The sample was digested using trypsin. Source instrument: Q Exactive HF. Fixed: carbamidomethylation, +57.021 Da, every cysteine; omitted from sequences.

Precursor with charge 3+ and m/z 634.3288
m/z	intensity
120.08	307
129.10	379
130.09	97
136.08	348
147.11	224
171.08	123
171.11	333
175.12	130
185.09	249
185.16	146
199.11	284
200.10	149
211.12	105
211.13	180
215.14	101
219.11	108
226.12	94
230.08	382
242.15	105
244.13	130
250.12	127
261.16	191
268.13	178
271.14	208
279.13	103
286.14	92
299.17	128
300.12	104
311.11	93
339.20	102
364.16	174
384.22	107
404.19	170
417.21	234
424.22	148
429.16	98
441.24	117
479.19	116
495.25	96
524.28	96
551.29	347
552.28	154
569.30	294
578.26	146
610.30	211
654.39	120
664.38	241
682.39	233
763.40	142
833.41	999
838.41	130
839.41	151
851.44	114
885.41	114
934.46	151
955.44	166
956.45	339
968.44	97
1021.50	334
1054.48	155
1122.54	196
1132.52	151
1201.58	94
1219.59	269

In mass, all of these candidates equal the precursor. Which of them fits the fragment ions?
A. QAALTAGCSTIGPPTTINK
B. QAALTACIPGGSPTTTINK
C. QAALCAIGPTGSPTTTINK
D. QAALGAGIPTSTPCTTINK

D
Matched b and y ion counts: 6 for A, 7 for B, 7 for C and 16 for D.

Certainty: confident, 99%
Marked peaks: y1-H2O at 129.10, y1-NH3 at 130.09, y1 at 147.11, internal-LG at 171.11, internal-PT at 199.11, b2 at 200.10, internal-TI at 215.14, internal-ALG at 242.15, y2-NH3 at 244.13, y2 at 261.16, internal-PTS-H2O at 268.13, b3 at 271.14, internal-PTS at 286.14, internal-LGAG at 299.17, internal-AGIP at 339.20, b4 at 384.22, y7 2+ at 417.21, b5-NH3 at 424.22, b5 at 441.24, b6-NH3 at 495.25, b7-H2O at 551.29, b7-NH3 at 552.28, b7 at 569.30, y11 2+ at 610.30, a8 at 654.39, b8-H2O at 664.38, b8 at 682.39, y7 at 833.41, y17 2+ at 851.44, y8 at 934.46, y9 at 1021.50, y10 at 1122.54, y11-H2O at 1201.58, y11 at 1219.59